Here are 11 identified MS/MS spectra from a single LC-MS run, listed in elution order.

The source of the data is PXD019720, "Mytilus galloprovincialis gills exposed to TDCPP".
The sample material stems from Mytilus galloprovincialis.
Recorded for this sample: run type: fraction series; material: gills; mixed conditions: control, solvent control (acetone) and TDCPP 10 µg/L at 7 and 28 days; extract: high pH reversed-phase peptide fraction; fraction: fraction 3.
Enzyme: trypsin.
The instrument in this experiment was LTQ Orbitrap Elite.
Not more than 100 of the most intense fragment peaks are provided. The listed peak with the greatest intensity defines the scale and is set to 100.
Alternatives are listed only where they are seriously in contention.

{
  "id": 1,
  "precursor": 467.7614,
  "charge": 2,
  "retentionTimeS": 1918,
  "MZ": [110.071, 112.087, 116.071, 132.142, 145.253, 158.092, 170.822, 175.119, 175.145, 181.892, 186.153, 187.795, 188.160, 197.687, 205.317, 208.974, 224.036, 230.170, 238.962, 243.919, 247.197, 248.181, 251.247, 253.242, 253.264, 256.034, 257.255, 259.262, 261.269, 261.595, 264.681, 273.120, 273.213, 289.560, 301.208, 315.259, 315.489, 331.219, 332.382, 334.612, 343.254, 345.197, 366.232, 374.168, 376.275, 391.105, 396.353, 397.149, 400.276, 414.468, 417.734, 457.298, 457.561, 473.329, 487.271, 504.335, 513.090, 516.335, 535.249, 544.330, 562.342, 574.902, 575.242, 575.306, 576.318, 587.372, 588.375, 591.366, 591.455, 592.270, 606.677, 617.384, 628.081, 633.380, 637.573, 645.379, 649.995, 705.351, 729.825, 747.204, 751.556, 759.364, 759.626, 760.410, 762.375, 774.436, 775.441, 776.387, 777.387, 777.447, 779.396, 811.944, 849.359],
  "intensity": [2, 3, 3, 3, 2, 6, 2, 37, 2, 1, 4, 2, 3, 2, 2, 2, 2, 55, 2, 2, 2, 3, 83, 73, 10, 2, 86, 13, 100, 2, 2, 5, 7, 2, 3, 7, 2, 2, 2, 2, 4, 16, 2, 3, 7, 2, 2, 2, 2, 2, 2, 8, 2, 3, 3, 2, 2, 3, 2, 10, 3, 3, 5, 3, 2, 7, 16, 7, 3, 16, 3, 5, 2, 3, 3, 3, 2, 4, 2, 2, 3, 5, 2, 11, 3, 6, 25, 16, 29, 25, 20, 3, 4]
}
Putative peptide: [+229.1629]-IGGSTDR (high)
Precursor mass error: -0.0 ppm
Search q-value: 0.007
Precursor neutral mass: 933.508 Da
Marked peaks: 175.119 -> y1, 535.249 -> y5, 592.270 -> y6, 343.254 -> b1, 400.276 -> b2, 457.298 -> b3, 544.330 -> b4, 645.379 -> b5, 760.410 -> b6, 158.092 -> y1-NH3, 273.120 -> y2-NH3, 374.168 -> y3-NH3, 575.242 -> y6-NH3, 315.259 -> a1, 516.335 -> a4, 617.384 -> a5, 112.087 -> imm(R-NH3), 230.170 -> intact tag

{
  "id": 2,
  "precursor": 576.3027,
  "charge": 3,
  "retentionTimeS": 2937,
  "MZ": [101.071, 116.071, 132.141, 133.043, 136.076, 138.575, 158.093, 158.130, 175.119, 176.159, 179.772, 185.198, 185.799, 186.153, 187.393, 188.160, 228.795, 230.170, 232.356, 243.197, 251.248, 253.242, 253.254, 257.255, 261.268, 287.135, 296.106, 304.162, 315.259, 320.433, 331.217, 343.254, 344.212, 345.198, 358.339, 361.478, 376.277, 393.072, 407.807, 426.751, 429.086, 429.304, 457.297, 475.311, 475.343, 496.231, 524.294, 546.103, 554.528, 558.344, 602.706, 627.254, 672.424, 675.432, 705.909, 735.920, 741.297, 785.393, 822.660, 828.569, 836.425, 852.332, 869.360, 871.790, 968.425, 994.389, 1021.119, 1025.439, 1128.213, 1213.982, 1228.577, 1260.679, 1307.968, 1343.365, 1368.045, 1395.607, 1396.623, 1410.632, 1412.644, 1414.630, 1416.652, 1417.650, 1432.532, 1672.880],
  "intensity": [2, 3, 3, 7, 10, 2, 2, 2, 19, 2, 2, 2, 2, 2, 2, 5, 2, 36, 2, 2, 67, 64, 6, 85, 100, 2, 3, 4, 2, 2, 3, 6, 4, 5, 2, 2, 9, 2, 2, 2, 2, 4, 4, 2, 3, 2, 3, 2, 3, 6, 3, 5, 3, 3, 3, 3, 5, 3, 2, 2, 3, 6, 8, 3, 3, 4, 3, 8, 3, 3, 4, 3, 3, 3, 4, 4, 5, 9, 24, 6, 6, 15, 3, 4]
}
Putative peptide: [+229.1629]-DK[+229.1629]GVQNC[+57.0215]YER (high)
Precursor mass error: -0.7 ppm
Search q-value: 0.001
Precursor neutral mass: 1725.886 Da
Marked peaks: 175.119 -> y1, 304.162 -> y2, 627.254 -> y4, 741.297 -> y5, 869.360 -> y6, 968.425 -> y7, 1025.439 -> y8, 345.198 -> b1, 1260.679 -> b7, 158.093 -> y1-NH3, 287.135 -> y2-NH3, 852.332 -> y6-NH3, 101.071 -> imm(Q), 133.043 -> imm(C(cam)), 136.076 -> imm(Y), 230.170 -> intact tag

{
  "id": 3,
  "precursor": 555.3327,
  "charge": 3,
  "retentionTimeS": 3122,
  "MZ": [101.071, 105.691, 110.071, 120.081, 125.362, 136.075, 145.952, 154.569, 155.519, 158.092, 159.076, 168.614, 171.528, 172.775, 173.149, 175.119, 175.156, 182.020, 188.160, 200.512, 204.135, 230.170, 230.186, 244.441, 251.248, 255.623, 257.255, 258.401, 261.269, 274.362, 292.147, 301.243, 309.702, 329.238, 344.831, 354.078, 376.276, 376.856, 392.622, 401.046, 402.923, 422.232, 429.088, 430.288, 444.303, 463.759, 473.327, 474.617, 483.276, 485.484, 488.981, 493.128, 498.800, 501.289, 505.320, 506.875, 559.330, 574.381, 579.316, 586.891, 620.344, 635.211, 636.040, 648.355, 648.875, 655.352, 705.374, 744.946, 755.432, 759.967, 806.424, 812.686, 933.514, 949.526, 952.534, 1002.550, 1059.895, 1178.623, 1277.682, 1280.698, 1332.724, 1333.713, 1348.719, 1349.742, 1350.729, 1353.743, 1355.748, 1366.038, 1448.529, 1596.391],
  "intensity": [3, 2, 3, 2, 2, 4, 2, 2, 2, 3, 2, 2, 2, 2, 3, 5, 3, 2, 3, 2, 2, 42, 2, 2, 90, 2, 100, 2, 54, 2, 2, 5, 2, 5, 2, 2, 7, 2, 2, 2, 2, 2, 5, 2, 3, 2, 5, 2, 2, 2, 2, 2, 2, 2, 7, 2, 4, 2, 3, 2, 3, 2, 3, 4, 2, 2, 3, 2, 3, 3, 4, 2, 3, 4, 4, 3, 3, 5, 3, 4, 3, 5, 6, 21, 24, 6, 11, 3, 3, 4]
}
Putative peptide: [+229.1629]-VTEK[+229.1629]QDEK[+229.1629] (high)
Precursor mass error: +0.1 ppm
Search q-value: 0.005
Precursor neutral mass: 1662.976 Da
Marked peaks: 376.276 -> y1, 505.320 -> y2, 620.344 -> y3, 329.238 -> b1, 430.288 -> b2, 559.330 -> b3, 301.243 -> a1, 101.071 -> imm(Q), 230.170 -> intact tag

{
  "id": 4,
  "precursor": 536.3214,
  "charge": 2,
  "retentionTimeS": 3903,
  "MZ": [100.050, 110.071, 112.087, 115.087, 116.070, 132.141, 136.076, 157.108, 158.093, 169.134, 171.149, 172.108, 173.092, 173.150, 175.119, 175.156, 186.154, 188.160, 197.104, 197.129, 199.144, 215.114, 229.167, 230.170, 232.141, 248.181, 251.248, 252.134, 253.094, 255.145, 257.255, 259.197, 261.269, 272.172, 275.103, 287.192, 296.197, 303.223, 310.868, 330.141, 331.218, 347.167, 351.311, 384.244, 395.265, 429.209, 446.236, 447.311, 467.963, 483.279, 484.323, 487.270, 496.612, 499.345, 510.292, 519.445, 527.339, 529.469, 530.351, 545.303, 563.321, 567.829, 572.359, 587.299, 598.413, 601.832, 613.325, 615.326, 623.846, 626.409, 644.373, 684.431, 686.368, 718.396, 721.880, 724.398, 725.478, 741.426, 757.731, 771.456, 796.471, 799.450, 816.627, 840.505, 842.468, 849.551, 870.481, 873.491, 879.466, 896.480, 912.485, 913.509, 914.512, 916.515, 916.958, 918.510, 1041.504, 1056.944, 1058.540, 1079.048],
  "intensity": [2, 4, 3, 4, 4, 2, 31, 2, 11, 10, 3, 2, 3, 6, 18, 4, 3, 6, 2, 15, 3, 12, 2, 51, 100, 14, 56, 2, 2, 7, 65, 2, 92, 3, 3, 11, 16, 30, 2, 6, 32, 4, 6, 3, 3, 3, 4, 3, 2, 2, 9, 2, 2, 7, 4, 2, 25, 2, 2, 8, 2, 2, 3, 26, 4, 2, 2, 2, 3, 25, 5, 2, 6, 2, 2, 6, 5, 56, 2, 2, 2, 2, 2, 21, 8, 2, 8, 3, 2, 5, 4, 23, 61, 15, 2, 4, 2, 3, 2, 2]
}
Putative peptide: [+229.1629]-TPVVVDGR (very high)
Precursor mass error: -0.4 ppm
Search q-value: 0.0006
Precursor neutral mass: 1070.628 Da
Marked peaks: 175.119 -> y1, 232.141 -> y2, 347.167 -> y3, 446.236 -> y4, 545.303 -> y5, 644.373 -> y6, 741.426 -> y7, 331.218 -> b1, 527.339 -> b3, 626.409 -> b4, 725.478 -> b5, 840.505 -> b6, 157.108 -> y1-H2O, 158.093 -> y1-NH3, 215.114 -> y2-NH3, 330.141 -> y3-NH3, 429.209 -> y4-NH3, 724.398 -> y7-NH3, 303.223 -> a1, 499.345 -> a3, 598.413 -> a4, 296.197 -> internal PVV, 395.265 -> internal PVVV, 510.292 -> internal PVVVD, 112.087 -> imm(R-NH3), 230.170 -> intact tag

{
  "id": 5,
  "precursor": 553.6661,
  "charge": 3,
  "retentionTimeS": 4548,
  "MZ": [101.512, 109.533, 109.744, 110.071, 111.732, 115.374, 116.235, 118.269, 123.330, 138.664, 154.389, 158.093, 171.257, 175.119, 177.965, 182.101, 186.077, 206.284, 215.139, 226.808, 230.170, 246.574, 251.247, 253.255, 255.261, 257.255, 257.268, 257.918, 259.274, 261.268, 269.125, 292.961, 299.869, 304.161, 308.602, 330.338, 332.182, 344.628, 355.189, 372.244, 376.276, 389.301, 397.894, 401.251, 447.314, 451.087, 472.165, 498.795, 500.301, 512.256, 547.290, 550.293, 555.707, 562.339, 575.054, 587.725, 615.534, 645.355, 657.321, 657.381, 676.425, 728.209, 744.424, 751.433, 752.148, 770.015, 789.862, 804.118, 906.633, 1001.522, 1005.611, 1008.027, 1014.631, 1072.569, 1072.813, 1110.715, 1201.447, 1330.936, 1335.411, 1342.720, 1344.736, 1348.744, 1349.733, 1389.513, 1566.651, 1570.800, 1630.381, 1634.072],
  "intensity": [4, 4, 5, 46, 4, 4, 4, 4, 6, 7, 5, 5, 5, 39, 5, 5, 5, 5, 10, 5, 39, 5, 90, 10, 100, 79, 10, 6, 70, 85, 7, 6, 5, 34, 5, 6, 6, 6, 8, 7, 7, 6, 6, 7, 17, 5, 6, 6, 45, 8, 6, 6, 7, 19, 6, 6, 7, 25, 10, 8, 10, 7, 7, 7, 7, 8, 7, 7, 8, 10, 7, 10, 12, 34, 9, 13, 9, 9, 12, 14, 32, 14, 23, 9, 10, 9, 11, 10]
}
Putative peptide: [+229.1629]-K[+229.1629]AEQVVLEER (high)
Precursor mass error: -0.2 ppm
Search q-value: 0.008
Precursor neutral mass: 1657.976 Da
Marked peaks: 175.119 -> y1, 304.161 -> y2, 645.355 -> y5, 744.424 -> y6, 1001.522 -> y8, 1072.569 -> y9, 1014.631 -> b5, 158.093 -> y1-NH3, 230.170 -> intact tag

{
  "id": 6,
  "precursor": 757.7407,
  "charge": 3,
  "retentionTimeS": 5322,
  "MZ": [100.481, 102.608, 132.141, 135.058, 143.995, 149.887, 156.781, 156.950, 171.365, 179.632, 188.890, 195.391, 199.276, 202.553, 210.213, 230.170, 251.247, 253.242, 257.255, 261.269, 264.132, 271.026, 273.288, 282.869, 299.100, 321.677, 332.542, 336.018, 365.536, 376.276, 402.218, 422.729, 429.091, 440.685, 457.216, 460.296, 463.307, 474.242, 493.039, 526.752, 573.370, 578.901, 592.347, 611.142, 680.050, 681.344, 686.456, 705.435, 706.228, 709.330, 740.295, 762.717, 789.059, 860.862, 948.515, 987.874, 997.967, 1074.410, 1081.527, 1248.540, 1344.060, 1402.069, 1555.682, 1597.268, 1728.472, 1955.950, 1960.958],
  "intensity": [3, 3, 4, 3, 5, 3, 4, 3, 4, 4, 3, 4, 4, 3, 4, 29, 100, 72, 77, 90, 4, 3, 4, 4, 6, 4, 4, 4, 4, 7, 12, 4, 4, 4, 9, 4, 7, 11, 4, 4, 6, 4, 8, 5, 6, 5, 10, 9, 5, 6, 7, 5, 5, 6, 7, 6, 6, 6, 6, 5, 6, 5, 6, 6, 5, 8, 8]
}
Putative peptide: [+229.1629]-GDYGSQK[+229.1629]ENELESK[+229.1629] (high)
Precursor mass error: +0.2 ppm
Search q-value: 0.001
Precursor neutral mass: 2270.200 Da
Marked peaks: 376.276 -> y1, 463.307 -> y2, 592.347 -> y3, 705.435 -> y4, 948.515 -> y6, 402.218 -> b2, 709.330 -> b5, 230.170 -> intact tag

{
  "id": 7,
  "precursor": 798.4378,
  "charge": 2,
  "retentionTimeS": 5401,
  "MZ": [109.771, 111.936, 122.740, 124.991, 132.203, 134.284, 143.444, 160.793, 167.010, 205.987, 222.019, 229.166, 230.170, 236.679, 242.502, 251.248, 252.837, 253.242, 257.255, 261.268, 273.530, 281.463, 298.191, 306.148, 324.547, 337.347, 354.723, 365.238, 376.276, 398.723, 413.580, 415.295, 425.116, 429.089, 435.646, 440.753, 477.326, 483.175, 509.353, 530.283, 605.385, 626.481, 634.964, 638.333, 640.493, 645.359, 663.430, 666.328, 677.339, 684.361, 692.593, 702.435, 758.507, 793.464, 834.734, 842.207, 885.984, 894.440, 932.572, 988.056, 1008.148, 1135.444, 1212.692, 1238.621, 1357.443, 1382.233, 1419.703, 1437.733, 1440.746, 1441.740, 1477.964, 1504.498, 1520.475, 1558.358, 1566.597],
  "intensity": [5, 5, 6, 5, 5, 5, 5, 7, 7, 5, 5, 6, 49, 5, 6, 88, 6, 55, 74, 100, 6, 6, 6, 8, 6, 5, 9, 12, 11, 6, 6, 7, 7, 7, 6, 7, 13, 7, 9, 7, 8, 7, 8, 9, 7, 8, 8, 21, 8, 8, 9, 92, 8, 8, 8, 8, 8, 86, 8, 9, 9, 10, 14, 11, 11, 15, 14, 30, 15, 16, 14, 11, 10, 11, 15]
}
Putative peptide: [+229.1629]-YGSEIDPQTK[+229.1629] (very high)
Precursor mass error: +0.1 ppm
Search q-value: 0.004
Precursor neutral mass: 1594.861 Da
Marked peaks: 376.276 -> y1, 477.326 -> y2, 605.385 -> y3, 702.435 -> y4, 666.328 -> b4, 894.440 -> b6, 365.238 -> a1, 638.333 -> a4, 230.170 -> intact tag

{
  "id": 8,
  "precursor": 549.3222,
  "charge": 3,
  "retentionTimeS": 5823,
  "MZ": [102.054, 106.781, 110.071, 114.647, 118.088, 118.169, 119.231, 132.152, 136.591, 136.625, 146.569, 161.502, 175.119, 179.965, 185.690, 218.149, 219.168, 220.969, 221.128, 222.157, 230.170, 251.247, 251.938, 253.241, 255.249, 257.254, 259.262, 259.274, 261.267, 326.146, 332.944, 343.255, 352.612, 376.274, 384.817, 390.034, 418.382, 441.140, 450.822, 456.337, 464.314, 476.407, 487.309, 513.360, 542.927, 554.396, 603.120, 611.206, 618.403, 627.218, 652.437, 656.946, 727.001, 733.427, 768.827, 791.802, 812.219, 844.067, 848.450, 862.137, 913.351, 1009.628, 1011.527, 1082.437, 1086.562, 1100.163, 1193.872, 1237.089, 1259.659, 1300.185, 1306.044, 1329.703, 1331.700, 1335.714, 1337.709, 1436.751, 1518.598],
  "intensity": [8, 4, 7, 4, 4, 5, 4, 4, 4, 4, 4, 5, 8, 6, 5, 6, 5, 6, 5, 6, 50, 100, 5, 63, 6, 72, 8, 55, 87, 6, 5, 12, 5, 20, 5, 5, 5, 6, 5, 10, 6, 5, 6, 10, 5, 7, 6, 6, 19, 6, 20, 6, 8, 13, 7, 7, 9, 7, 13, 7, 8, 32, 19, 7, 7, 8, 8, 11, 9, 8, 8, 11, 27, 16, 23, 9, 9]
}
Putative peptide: [+229.1629]-LIGREDDLEK[+229.1629] (high)
Precursor mass error: -0.3 ppm
Precursor neutral mass: 1644.945 Da
Marked peaks: 376.274 -> y1, 618.403 -> y3, 733.427 -> y4, 848.450 -> y5, 343.255 -> b1, 456.337 -> b2, 513.360 -> b3, 487.309 -> y2-H2O, 652.437 -> b4-NH3, 1011.527 -> b7-NH3, 102.054 -> imm(E), 230.170 -> intact tag

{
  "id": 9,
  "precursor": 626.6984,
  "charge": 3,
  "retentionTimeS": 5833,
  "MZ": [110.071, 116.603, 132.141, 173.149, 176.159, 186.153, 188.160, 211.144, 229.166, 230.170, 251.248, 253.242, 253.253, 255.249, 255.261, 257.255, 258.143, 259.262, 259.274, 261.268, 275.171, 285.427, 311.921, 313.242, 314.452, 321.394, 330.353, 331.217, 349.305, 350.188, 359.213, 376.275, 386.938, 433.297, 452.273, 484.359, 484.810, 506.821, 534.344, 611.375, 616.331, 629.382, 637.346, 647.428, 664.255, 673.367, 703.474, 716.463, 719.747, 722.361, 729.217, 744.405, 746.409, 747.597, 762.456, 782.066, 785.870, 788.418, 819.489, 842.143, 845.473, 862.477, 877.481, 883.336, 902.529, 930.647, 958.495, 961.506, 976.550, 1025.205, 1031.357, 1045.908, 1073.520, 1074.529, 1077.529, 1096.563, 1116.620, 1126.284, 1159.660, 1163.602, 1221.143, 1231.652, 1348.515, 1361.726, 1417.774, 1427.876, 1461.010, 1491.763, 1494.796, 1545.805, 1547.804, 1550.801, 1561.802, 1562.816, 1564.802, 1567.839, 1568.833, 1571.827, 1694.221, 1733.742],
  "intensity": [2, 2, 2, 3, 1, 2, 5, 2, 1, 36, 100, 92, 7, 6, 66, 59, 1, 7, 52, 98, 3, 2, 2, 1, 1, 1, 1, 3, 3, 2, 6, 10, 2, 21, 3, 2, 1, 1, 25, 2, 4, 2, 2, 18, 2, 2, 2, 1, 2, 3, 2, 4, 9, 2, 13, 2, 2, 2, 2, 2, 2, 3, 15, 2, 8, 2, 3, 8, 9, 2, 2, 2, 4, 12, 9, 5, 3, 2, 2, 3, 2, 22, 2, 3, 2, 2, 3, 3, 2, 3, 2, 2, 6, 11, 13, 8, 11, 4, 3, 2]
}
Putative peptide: [+229.1629]-EK[+229.1629]ADVDDLTGK[+229.1629] (very high)
Precursor mass error: +1.0 ppm
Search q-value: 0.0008
Precursor neutral mass: 1877.073 Da
Marked peaks: 376.275 -> y1, 433.297 -> y2, 534.344 -> y3, 647.428 -> y4, 762.456 -> y5, 877.481 -> y6, 976.550 -> y7, 359.213 -> b1, 716.463 -> b2, 902.529 -> b4, 1116.620 -> b6, 1231.652 -> b7, 616.331 -> b7++, 331.217 -> a1, 230.170 -> intact tag

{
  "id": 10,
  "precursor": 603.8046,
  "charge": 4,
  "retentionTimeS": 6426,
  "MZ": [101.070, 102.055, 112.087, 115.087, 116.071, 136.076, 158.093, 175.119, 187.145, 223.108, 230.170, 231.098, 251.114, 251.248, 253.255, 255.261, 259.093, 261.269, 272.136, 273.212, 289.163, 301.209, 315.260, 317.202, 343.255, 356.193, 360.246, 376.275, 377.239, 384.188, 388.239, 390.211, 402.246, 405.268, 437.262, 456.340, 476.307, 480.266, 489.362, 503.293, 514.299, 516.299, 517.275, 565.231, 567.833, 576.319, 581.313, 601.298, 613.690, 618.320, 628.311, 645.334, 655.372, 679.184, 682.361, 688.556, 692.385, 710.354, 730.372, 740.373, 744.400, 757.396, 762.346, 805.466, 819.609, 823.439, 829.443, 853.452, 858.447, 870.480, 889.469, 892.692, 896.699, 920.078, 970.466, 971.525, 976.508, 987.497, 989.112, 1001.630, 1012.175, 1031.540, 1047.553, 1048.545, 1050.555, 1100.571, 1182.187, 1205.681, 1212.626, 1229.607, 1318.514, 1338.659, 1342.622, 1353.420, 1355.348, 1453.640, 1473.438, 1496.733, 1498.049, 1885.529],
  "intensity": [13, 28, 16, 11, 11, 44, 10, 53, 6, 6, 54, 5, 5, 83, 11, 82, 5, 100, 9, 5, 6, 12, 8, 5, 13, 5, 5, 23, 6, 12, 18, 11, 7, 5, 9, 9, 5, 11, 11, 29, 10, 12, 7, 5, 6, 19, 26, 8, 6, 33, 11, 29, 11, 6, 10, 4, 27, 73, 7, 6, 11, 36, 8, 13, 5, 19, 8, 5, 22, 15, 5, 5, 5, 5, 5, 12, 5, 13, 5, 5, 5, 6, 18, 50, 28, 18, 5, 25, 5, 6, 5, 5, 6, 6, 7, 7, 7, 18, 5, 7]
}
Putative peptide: [+229.1629]-ASQREDSYEETIRDLTNR (very high)
Precursor mass error: +0.5 ppm
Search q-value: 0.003
Precursor neutral mass: 2411.189 Da
Marked peaks: 175.119 -> y1, 289.163 -> y2, 390.211 -> y3, 503.293 -> y4, 618.320 -> y5, 1496.733 -> y12, 301.209 -> b1, 388.239 -> b2, 516.299 -> b3, 158.093 -> y1-NH3, 272.136 -> y2-NH3, 601.298 -> y5-NH3, 757.396 -> y6-NH3, 870.480 -> y7-NH3, 971.525 -> y8-NH3, 1100.571 -> y9-NH3, 1229.607 -> y10-NH3, 655.372 -> b4-NH3, 273.212 -> a1, 360.246 -> a2, 101.070 -> imm(Q), 102.055 -> imm(E), 112.087 -> imm(R-NH3), 136.076 -> imm(Y), 230.170 -> intact tag

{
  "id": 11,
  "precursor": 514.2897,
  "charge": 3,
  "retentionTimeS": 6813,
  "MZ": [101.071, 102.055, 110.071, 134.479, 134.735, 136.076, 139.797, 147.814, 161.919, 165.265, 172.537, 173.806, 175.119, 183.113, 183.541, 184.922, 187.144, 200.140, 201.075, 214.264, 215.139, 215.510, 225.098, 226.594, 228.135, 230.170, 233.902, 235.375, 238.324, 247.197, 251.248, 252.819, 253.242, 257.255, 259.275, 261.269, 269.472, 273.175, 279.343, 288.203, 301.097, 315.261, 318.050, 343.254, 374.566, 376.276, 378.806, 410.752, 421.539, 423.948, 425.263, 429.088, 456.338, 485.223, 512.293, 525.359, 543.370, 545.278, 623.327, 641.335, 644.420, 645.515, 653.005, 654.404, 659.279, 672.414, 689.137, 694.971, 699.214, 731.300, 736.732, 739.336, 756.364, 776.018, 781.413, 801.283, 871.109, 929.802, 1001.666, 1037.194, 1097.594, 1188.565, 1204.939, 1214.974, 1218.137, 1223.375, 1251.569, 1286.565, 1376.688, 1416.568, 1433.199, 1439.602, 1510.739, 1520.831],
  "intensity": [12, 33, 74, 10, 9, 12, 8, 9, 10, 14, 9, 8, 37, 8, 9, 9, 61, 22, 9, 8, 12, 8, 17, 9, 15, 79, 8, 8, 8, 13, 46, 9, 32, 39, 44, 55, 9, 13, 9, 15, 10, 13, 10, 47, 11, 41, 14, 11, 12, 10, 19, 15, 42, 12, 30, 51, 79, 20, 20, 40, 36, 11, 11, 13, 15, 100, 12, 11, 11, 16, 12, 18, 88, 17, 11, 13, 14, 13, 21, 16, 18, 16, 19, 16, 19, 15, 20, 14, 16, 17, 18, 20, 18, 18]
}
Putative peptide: [+229.1629]-ILSEIDESHIR (very high)
Precursor mass error: +0.8 ppm
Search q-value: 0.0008
Precursor neutral mass: 1539.847 Da
Marked peaks: 175.119 -> y1, 288.203 -> y2, 425.263 -> y3, 512.293 -> y4, 641.335 -> y5, 756.364 -> y6, 343.254 -> b1, 456.338 -> b2, 543.370 -> b3, 672.414 -> b4, 623.327 -> y5-H2O, 739.336 -> y6-NH3, 525.359 -> b3-H2O, 654.404 -> b4-H2O, 315.261 -> a1, 644.420 -> a4, 102.055 -> imm(E), 110.071 -> imm(H), 230.170 -> intact tag